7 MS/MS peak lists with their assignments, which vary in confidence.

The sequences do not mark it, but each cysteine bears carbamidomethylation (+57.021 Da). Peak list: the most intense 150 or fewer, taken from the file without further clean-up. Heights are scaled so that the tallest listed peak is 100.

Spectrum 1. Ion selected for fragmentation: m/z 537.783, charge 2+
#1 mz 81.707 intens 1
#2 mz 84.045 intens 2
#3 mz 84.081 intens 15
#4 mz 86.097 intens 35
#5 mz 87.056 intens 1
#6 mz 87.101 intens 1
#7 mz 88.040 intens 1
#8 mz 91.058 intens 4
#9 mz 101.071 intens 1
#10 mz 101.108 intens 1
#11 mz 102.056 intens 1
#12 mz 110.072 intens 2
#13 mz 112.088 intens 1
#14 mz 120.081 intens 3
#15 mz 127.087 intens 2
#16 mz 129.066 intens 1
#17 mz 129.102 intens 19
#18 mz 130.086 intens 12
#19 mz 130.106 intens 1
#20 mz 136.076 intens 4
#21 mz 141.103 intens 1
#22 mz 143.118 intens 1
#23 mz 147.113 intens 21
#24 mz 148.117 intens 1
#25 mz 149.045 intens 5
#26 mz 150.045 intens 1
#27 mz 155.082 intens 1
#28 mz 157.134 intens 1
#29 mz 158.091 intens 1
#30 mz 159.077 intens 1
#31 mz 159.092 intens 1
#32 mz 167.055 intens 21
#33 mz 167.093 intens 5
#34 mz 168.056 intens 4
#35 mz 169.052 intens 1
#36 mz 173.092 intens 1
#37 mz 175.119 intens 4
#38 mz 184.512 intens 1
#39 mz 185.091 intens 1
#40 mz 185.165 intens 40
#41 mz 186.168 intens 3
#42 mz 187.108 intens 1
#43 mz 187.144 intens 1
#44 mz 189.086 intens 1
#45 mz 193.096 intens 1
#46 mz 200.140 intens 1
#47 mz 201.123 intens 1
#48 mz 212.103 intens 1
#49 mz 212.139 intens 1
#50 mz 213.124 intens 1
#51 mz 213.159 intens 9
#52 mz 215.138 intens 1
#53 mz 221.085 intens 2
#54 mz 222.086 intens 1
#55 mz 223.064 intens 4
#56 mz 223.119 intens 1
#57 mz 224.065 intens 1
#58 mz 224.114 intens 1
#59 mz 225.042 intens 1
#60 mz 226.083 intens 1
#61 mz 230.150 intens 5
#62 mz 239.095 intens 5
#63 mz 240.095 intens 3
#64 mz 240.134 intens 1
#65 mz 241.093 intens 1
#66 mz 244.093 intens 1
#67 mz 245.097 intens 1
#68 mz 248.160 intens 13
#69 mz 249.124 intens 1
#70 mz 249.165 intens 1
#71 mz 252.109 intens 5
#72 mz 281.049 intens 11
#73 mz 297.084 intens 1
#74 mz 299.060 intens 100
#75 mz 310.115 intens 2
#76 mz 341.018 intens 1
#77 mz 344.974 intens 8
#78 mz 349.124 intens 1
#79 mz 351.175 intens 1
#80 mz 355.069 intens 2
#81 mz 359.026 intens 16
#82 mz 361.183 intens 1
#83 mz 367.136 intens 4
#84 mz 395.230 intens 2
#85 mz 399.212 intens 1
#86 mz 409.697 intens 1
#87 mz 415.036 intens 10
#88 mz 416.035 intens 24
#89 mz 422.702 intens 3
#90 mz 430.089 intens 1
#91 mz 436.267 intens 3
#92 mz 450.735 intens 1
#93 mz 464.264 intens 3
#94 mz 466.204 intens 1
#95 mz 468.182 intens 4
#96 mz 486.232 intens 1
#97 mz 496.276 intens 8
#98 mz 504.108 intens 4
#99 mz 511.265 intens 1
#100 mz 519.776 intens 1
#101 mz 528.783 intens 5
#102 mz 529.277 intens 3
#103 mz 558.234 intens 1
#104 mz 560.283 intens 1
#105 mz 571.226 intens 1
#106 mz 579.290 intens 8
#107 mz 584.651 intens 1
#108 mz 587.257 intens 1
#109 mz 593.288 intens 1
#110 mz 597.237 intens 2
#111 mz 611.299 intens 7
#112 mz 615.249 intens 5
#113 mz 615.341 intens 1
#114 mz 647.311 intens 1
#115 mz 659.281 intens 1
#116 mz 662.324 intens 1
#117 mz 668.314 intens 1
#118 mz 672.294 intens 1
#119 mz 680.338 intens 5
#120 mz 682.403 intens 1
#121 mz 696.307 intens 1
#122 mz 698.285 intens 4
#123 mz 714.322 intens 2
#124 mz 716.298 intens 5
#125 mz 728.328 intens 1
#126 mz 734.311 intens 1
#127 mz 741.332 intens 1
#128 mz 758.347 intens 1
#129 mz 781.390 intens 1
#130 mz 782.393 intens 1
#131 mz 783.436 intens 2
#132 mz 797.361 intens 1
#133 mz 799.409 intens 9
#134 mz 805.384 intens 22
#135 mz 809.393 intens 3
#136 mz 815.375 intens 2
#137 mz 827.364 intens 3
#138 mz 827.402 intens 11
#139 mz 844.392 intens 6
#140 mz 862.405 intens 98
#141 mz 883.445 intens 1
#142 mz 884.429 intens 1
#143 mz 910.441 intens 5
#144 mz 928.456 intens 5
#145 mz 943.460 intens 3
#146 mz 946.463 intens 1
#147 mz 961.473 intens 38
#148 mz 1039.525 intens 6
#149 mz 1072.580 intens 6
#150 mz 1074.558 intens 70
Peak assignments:
147.113,y1
248.160,y2
395.230,y3
351.175,b3
680.338,b6
827.402,b7
928.456,b8
130.086,y1-NH3
230.150,y2-H2O
450.735,y8-H2O²⁺
662.324,b6-H2O
809.393,b7-H2O
910.441,b8-H2O
129.102,a1
799.409,a7
528.783,precursor-H2O²⁺
529.277,precursor-NH3²⁺
1074.558,precursor
84.045,immonium E-H2O
84.081,immonium K-NH3
86.097,immonium L/I
101.108,immonium K
102.056,immonium E
110.072,immonium H
120.081,immonium F
87.101,immonium L/I iso1
130.106,a1 iso1
148.117,y1 iso1
249.165,y2 iso1
Leading candidate: K(fo)HGESIFTK
Posterior probability: 40%
Not ruled out: something unlisted (confidence 60%)

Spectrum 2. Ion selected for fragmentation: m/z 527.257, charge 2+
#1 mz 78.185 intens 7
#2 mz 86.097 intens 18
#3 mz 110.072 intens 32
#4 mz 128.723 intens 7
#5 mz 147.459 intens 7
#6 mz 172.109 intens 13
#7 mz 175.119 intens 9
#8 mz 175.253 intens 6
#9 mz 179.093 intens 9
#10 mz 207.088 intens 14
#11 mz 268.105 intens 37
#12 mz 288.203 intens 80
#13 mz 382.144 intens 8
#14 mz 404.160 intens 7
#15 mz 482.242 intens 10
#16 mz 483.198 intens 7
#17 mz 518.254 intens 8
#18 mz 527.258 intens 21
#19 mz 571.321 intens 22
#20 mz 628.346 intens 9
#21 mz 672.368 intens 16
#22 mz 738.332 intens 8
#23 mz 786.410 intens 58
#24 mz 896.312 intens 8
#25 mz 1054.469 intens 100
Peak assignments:
175.119,y1
288.203,y2
571.321,y5
672.368,y6
786.410,y7
268.105,b2
382.144,b3
483.198,b4
518.254,precursor-H2O²⁺
527.258,precursor²⁺
86.097,immonium L/I
110.072,immonium H
Leading candidate: (carb)-SHNTPADLR
Posterior probability: 75%
Not ruled out: something unlisted (confidence 25%)

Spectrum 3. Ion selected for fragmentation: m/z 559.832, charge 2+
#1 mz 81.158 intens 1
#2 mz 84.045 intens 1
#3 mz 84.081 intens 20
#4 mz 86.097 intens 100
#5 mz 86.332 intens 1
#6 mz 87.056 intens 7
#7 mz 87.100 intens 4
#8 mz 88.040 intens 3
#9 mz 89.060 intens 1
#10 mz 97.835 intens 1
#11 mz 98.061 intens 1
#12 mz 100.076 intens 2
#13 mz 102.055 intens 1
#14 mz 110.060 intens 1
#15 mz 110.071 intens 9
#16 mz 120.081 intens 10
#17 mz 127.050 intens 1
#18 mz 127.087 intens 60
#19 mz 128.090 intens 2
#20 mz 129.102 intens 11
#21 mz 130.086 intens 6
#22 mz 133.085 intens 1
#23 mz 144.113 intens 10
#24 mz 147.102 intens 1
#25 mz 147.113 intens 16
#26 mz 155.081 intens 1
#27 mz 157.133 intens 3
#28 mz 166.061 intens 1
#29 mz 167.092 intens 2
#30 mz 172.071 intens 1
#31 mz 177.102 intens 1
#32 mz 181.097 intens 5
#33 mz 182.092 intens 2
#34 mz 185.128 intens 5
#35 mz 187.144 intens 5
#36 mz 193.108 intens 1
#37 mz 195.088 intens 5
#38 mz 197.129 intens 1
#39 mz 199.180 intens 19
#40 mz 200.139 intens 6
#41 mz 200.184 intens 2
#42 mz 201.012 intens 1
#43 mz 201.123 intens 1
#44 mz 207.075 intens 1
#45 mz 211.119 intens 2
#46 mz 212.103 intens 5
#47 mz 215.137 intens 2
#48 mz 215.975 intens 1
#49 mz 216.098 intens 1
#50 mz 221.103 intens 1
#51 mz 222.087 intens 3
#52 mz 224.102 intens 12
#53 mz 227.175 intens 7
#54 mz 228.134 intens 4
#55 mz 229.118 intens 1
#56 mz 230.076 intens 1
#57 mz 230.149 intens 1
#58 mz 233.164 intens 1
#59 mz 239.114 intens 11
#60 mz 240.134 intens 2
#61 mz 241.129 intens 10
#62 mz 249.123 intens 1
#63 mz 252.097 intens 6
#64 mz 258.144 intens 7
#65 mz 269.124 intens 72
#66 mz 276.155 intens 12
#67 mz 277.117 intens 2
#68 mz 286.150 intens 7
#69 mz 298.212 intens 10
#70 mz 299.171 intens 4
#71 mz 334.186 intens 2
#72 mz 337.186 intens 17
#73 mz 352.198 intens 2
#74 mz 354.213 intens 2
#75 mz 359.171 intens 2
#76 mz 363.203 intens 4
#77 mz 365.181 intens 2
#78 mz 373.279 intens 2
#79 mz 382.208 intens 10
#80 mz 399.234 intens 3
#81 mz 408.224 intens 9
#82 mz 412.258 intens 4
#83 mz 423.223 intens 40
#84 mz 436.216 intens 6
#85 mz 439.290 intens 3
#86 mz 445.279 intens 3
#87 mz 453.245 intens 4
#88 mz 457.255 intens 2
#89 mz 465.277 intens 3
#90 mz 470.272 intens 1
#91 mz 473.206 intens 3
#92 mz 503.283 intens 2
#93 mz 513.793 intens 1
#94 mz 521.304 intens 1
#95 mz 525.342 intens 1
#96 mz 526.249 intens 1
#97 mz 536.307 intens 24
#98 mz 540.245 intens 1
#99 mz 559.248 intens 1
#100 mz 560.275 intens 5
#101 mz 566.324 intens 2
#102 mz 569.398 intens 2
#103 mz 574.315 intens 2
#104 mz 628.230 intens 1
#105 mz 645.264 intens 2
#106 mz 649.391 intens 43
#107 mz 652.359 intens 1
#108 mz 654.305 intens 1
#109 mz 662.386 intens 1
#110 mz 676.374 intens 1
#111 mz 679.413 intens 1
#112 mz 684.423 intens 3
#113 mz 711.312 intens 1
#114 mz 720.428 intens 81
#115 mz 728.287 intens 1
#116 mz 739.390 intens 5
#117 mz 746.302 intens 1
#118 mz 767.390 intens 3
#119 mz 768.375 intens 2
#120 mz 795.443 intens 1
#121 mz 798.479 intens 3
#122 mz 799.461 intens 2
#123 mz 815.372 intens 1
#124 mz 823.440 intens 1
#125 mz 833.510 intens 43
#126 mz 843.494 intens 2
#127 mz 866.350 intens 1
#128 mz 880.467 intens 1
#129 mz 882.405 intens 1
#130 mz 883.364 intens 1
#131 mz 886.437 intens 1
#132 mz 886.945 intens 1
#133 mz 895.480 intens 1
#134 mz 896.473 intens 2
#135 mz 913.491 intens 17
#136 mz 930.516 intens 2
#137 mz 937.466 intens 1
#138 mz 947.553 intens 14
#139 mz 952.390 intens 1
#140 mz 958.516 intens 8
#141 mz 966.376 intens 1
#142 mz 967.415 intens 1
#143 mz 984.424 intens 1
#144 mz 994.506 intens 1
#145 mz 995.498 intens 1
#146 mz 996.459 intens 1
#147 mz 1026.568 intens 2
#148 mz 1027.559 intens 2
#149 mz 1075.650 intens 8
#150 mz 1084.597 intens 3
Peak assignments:
147.113,y1
276.155,y2
423.223,y3
536.307,y4
649.391,y5
720.428,y6
833.510,y7
947.553,y8
286.150,b2
399.234,b3
470.272,b4
129.102,y1-H2O
130.086,y1-NH3
258.144,y2-H2O
465.277,y8-H2O²⁺
269.124,b2-NH3
382.208,b3-NH3
453.245,b4-NH3
566.324,b5-NH3
679.413,b6-NH3
144.113,a1
157.133,internal-IA-CO
185.128,internal-IA
199.180,internal-LI-CO
200.139,internal-NI-CO
227.175,internal-LI
228.134,internal-NI
249.123,internal-FE-CO
277.117,internal-FE
298.212,internal-IAL
299.171,internal-NIA
412.258,internal-NIAL
445.279,internal-ALIF
503.283,internal-LIFE
84.045,immonium E-H2O
84.081,immonium K-NH3
86.097,immonium L/I
87.056,immonium N
102.055,immonium E
120.081,immonium F
87.100,immonium L/I iso1
200.184,internal-LI-CO iso1
Leading candidate: K(carb)NIALIFEK
Posterior probability: 90%
Calculated monoisotopic mass: 1117.6495 Da

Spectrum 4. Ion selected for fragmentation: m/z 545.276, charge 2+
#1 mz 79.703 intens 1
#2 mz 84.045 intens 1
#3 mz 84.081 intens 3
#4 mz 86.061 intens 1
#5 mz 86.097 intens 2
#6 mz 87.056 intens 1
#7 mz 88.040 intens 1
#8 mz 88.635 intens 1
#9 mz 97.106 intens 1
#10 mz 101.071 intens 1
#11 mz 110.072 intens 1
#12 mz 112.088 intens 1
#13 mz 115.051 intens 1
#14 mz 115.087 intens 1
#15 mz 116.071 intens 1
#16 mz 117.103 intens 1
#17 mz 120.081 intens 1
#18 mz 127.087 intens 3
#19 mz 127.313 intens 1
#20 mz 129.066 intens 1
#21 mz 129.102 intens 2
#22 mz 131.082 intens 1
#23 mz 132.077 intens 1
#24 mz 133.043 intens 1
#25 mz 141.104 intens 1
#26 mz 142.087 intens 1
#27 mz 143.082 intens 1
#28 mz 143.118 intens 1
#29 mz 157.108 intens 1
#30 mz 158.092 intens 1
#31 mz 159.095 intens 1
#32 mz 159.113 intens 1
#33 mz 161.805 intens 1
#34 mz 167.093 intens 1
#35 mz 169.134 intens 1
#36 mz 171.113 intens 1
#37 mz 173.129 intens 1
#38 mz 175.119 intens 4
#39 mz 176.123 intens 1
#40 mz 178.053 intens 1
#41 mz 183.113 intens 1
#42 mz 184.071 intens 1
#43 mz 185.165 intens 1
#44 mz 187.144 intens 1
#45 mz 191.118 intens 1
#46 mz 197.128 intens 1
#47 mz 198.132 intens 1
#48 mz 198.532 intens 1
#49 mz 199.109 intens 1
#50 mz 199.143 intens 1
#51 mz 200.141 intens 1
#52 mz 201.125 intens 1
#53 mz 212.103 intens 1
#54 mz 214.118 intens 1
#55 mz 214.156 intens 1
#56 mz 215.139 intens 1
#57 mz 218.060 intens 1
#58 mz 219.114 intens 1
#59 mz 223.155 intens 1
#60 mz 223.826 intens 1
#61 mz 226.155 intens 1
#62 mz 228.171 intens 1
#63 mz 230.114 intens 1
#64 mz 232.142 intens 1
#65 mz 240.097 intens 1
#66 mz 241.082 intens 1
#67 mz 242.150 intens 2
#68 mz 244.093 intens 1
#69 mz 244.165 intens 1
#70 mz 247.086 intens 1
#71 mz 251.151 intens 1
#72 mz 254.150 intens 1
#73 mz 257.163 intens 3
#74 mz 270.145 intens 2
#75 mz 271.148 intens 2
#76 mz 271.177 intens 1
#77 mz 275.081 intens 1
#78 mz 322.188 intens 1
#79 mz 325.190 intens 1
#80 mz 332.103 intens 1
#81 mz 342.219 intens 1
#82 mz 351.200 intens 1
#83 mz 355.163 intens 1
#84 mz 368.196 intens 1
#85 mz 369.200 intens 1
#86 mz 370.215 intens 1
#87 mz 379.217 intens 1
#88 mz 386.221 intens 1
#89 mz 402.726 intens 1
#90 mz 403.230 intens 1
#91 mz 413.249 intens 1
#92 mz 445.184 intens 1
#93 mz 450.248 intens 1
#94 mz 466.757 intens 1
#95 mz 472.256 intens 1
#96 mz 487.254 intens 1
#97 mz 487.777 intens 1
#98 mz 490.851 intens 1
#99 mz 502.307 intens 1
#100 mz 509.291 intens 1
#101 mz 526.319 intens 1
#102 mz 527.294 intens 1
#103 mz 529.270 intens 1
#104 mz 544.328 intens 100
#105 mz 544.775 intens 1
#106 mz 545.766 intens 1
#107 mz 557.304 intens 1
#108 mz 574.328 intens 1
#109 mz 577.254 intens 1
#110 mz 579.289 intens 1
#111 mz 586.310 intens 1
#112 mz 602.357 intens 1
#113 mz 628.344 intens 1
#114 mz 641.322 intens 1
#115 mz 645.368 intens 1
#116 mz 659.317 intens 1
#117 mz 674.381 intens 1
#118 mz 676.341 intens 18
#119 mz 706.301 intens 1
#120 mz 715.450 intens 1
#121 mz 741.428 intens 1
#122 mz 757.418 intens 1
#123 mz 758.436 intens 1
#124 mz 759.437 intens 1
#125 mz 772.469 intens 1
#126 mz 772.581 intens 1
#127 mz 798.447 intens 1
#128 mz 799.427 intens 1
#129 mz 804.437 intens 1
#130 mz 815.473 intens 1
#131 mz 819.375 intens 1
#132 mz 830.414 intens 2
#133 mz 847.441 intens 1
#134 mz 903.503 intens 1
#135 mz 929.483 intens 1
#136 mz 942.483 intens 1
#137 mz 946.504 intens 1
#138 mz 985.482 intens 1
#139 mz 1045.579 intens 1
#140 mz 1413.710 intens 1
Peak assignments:
175.119,y1
403.230,y3
574.328,y4
645.368,y5
815.473,y7
275.081,b2
332.103,b3
445.184,b4
157.108,y1-H2O
158.092,y1-NH3
557.304,y4-NH3
628.344,y5-NH3
741.428,y6-NH3
798.447,y7-NH3
87.056,a1
247.086,a2
86.097,immonium L/I
88.040,immonium D
112.088,immonium R-NH3
133.043,immonium C(cam)
159.095,y1-NH3 iso1
176.123,y1 iso1
Leading candidate: NCGLAK(carb)IDR
Posterior probability: 55%
Not ruled out: something unlisted (confidence 45%)

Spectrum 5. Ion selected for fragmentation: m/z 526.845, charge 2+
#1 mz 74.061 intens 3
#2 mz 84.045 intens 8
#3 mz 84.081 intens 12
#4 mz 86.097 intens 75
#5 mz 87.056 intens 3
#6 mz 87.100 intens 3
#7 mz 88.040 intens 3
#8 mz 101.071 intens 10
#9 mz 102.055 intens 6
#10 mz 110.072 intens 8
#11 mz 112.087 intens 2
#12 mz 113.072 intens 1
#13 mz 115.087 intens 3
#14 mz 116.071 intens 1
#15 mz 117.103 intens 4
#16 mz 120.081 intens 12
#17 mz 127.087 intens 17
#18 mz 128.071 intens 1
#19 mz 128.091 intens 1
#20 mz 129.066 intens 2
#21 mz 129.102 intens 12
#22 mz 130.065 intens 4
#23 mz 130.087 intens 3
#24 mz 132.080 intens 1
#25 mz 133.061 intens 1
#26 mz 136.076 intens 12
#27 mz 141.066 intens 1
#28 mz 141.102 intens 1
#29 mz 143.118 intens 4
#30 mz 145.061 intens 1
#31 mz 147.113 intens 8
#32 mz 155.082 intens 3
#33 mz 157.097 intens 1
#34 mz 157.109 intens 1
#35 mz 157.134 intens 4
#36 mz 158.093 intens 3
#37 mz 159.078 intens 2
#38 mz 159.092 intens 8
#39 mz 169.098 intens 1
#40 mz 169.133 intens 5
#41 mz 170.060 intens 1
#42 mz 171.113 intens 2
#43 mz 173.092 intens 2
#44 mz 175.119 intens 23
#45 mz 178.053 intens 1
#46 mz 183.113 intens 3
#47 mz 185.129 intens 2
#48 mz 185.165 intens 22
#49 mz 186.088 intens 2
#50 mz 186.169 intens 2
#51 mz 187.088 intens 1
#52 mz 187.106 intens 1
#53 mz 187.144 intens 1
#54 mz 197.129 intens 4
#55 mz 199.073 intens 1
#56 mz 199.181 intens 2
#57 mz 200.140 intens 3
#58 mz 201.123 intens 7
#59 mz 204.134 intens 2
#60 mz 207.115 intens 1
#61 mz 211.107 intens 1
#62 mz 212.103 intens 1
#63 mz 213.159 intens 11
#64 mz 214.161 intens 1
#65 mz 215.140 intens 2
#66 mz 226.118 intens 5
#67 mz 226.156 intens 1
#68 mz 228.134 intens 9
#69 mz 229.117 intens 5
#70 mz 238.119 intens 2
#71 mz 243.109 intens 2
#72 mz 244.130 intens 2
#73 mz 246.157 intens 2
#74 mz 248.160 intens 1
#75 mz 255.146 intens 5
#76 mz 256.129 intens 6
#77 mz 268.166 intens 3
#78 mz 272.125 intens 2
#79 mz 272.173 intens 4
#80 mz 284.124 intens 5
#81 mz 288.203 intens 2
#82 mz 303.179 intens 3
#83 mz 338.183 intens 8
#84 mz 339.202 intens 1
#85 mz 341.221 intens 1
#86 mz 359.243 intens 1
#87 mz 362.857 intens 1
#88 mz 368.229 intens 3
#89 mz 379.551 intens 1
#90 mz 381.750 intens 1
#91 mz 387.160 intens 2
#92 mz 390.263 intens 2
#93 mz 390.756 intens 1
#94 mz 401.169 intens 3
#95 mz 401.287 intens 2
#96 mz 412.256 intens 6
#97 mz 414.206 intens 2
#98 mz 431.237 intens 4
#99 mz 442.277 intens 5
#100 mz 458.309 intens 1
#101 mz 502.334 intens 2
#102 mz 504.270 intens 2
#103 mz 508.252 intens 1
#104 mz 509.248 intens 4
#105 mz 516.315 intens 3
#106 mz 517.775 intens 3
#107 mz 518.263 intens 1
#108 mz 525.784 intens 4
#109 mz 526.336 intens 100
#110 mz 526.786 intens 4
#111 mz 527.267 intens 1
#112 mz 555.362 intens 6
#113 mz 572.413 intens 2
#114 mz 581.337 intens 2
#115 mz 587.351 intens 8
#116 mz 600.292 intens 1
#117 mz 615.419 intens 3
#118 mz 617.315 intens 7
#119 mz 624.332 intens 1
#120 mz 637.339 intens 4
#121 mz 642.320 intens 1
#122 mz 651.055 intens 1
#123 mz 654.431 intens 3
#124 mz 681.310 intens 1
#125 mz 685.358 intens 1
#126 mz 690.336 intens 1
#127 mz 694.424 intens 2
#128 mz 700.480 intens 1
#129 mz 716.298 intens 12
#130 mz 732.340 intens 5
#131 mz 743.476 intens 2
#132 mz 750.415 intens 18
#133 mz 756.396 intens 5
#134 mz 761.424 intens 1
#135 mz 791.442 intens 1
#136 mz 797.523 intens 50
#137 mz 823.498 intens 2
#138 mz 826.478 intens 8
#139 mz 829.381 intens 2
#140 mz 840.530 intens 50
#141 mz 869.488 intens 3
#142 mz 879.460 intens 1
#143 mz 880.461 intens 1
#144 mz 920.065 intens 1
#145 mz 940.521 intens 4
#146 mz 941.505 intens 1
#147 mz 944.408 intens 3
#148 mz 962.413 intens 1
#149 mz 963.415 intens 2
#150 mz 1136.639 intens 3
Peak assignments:
147.113,y1
502.334,y4
615.419,y5
743.476,y6
840.530,y7
213.159,b2
129.102,y1-H2O
130.087,y1-NH3
823.498,y7-NH3
412.256,y7-NH3²⁺
185.165,a2
339.202,internal-PQI
581.337,internal-PQIK(carb)A
694.424,internal-PQIK(carb)AL
84.045,immonium Q-NH3
84.081,immonium K-NH3
86.097,immonium L/I
101.071,immonium Q
87.100,immonium L/I iso1
186.169,a2 iso1
214.161,b2 iso1
Leading candidate: LVPQIK(carb)ALK
Posterior probability: 90%
Calculated monoisotopic mass: 1051.6754 Da

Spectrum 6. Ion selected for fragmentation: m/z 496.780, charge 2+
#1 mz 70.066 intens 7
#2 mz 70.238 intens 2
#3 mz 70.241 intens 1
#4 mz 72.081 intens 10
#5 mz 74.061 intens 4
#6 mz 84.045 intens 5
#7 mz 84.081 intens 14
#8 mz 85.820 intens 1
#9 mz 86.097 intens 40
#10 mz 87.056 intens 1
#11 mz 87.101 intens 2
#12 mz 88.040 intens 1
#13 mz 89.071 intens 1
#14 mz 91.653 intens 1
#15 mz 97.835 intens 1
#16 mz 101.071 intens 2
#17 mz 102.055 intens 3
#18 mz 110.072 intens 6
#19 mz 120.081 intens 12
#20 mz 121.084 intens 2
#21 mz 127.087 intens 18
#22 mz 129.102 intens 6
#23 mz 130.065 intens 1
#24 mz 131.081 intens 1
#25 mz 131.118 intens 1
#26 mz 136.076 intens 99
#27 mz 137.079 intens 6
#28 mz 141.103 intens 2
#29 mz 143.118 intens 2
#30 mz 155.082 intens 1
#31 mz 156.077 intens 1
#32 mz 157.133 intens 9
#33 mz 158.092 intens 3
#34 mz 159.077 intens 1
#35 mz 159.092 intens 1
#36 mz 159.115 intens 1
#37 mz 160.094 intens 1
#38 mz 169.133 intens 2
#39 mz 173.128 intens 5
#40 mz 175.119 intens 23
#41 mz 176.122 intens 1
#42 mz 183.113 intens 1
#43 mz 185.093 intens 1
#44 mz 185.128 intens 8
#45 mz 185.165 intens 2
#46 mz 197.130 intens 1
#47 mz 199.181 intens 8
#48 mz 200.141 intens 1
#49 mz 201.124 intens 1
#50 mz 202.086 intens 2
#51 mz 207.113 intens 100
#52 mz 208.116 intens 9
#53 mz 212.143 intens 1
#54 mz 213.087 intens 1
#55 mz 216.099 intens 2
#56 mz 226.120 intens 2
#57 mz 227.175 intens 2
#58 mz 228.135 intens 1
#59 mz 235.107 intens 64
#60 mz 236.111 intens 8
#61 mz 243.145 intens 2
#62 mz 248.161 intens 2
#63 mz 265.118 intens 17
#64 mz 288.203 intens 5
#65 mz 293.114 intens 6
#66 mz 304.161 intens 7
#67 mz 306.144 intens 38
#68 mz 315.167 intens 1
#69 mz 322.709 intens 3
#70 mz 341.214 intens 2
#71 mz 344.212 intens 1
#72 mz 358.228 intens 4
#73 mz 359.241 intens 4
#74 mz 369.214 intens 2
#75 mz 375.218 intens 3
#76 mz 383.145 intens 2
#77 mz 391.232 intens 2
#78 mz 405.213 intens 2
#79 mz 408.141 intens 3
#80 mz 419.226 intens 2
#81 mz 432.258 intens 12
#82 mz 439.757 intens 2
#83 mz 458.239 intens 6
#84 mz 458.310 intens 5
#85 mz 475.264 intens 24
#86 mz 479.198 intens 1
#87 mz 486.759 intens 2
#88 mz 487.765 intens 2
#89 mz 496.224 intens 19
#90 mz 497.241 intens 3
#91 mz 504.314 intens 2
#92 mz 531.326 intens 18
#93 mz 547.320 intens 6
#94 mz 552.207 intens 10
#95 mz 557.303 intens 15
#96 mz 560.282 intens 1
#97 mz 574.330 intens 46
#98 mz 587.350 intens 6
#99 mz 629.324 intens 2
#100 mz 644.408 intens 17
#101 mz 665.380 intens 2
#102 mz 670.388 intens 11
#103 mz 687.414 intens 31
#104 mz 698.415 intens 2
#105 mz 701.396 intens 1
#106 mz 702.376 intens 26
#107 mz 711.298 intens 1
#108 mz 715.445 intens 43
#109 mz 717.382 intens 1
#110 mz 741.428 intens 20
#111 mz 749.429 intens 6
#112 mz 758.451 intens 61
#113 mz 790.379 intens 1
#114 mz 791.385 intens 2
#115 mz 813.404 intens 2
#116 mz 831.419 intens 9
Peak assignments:
175.119,y1
304.161,y2
475.264,y3
574.330,y4
687.414,y5
344.212,y5²⁺
758.451,y6
235.107,b2
306.144,b3
419.226,b4
158.092,y1-NH3
458.239,y3-NH3
557.303,y4-NH3
670.388,y5-NH3
741.428,y6-NH3
207.113,a2
391.232,a4
157.133,internal-AL-CO
185.128,internal-AL
72.081,immonium V
84.045,immonium E-H2O
86.097,immonium L/I
102.055,immonium E
136.076,immonium Y
87.101,immonium L/I iso1
137.079,immonium Y iso1
176.122,y1 iso1
208.116,a2 iso1
236.111,b2 iso1
Leading candidate: AYALVK(carb)ER
Posterior probability: 90%
Calculated monoisotopic mass: 991.5451 Da

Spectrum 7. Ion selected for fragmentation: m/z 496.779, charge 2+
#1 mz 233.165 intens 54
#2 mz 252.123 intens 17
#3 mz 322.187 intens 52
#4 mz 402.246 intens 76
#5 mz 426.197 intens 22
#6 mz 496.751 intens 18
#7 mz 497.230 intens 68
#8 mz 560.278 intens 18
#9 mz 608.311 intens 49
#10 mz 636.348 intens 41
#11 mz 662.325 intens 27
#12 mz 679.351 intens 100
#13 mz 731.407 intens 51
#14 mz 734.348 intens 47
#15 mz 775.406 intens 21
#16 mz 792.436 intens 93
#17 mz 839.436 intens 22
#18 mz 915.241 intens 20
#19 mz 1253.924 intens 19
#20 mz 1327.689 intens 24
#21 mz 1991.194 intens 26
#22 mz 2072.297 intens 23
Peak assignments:
322.187,y2
608.311,y4
679.351,y5
792.436,y6
662.325,y5-NH3
775.406,y6-NH3
Leading candidate: SLIAK(carb)DFR
Posterior probability: 90%
Calculated monoisotopic mass: 991.5451 Da

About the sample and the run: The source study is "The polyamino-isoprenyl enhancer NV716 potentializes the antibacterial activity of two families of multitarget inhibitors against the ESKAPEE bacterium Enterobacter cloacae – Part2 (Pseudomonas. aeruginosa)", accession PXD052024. The material is from Pseudomonas aeruginosa BWHPSA046. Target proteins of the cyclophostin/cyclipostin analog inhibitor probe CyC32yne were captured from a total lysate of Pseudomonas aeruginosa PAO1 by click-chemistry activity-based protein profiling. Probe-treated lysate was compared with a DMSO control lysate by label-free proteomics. Protease used: trypsin. MS used: Q Exactive Plus. Peaks come from MaxQuant's processed lists, in which most multiply charged fragments are given as 1+.